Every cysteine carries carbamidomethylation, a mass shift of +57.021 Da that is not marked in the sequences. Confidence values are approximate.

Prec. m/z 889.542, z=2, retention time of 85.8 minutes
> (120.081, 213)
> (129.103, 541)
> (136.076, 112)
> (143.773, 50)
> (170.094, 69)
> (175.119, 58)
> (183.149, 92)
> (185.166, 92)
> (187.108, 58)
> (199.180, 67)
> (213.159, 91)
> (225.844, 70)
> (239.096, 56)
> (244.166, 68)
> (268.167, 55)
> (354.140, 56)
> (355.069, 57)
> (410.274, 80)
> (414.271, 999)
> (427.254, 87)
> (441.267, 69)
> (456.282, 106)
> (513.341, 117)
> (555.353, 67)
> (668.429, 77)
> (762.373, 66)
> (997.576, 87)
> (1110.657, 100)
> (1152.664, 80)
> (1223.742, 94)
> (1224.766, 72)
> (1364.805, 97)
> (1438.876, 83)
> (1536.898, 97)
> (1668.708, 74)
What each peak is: y4 (414.271); y5 (513.341); y9 (997.576); y10 (1110.657); y11 (1223.742); y14 (1536.898); b4 (456.282); b5 (555.353); b6 (668.429); b10 (1152.664); b12 (1364.805); y1-H2O (129.103); IV-CO internal (185.166); IV internal (213.159); PGI internal (268.167); IVDV internal (427.254)
Peptide matches: {"KIVDVLIEQNIVPGIK": "50%", "KIVDVLLEQNIVPGIK": "50%"}
Precursor neutral mass: 1777.069 Da

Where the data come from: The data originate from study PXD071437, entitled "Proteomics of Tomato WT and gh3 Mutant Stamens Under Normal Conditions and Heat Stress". Organism of origin: Solanum lycopersicum. Digest: trypsin. Measurements were performed with Q Exactive as the instrument.